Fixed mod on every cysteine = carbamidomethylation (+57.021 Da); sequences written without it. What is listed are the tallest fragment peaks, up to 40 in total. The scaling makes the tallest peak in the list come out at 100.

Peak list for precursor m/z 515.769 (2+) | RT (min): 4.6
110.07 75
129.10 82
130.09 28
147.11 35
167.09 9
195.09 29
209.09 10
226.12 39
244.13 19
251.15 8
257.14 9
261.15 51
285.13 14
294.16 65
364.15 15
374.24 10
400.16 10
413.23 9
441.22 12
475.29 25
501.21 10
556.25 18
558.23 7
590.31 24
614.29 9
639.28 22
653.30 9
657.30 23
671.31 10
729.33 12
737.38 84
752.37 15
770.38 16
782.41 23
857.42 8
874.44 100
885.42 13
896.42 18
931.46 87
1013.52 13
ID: VGHFDTLNK [0.99]
Elemental formula: C46H71N13O14
Theoretical neutral mass: 1029.5243 Da
Share of listed intensity explained: 84%
Bond coverage: 8 of 8
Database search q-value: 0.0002
Neutral mass: 1029.523 Da
Peak identities: 110.07 [immonium H], 129.10 [a2], 130.09 [y1-NH3], 147.11 [y1], 167.09 [internal GH-CO], 195.09 [internal GH], 244.13 [y2-NH3], 257.14 [internal HF-CO], 261.15 [y2], 285.13 [internal HF], 294.16 [b3], 364.15 [internal FDT], 374.24 [y3], 400.16 [internal HFD], 413.23 [a4], 441.22 [b4], 475.29 [y4], 501.21 [internal HFDT], 556.25 [b5], 590.31 [y5], 639.28 [b6-H2O], 657.30 [b6], 737.38 [y6], 752.37 [b7-H2O], 770.38 [b7], 857.42 [y7-NH3], 874.44 [y7], 931.46 [y8]

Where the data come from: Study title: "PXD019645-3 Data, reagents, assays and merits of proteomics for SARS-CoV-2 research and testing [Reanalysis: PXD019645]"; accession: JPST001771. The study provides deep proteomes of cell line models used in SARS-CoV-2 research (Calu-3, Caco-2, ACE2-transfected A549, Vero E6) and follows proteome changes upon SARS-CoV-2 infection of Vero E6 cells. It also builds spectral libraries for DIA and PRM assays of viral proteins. The sample: material: cells. The peptides come from proteins digested with trypsin. MS/MS acquired on Orbitrap Fusion Lumos.